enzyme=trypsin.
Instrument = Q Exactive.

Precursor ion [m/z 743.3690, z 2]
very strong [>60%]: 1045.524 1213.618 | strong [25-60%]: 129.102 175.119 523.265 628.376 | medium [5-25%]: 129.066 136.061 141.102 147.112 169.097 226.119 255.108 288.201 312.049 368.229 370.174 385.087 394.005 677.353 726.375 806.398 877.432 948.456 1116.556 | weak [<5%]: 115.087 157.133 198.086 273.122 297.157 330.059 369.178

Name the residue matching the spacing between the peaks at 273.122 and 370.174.
The distance between the peaks is 97.052, which fits the residue mass of proline (P), 97.053.

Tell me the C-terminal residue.
Arginine (R)

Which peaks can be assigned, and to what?
175.119 y1, 288.201 y2, 677.353 y6, 806.398 y7, 877.432 y8, 948.456 y9, 1045.524 y10, 523.265 y10(2+), 1116.556 y11, 1213.618 y12, 273.122 b3, 370.174 b4, 255.108 b3-18, 141.102 internal PA-28, 169.097 internal PA, 226.119 internal QP, 297.157 internal QPA, 369.178 internal PAAE

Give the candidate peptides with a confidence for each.
GSQPAPAAESQSSLR
Conf.: 0.99